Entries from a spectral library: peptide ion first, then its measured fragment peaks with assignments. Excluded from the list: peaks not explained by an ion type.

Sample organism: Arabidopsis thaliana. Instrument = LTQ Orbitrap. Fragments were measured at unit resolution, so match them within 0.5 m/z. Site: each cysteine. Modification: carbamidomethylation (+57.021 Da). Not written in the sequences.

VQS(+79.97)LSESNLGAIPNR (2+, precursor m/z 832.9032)
386.3|100 y3
1279.4|50 b12
627.5|34 y6
499.5|29 y4
1157.7|28 y11
1280.4|23 b12 13C
1181.8|20 b12-H3PO4
793.3|19 b7-H2O
369.2|13 y3-NH3
941.7|12 y9
1438.0|12 y13
740.4|12 y7
1158.6|11 y11 13C
940.6|9 b9-H3PO4
854.6|8 y8
1038.5|7 b9
628.6|6 y6 13C
706.4|6 b6-H2O
942.7|5 y9 13C
395.3|4 b3
1438.8|4 y13 13C
1182.7|4 b12-H3PO4 13C
Certainty: fairly confident

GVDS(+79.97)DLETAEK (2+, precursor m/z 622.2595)
573.5|100 p-H3PO4(2+)
448.4|39 y4
698.3|35 b7-H3PO4
690.4|33 y6
495.5|28 y9-H3PO4(2+)
577.3|26 y5
989.5|21 y9-H3PO4
1087.6|20 y9
544.3|19 y9(2+)
535.3|17 y9-H2O(2+)
578.4|12 y5 13C
691.5|10 y6 13C
449.4|9 y4 13C
972.5|8 y8
699.2|8 b7-H3PO4 13C
999.5|7 b10-H3PO4
799.5|7 b8-H3PO4
276.1|6 y2
968.3|5 b9
1000.6|4 b10-H3PO4 13C
456.3|4 b5-H3PO4
Certainty: confident

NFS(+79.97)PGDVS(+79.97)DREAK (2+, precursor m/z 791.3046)
742.7|100 p-H3PO4(2+)
981.6|14 y8-H2O or b9-H3PO4
577.6|9 y10(2+)
685.2|5 y12-H3PO4(2+)
660.9|4 y11(2+)
699.3|3 b7-H3PO4
782.4|2 p-H2O(2+)
687.3|2 y6-H3PO4
331.3|2 b3-H3PO4
Certainty: confident

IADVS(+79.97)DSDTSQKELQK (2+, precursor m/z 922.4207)
873.8|100 p-H3PO4(2+)
724.2|11 y13-H3PO4(2+)
773.1|3 y13(2+)
1163.7|3 y10
781.7|2 y14-H3PO4(2+)
800.9|2 b15-H3PO4(2+)
961.6|2 y8
962.7|1 y8 13C
1164.8|1 y10 13C
Certainty: fairly confident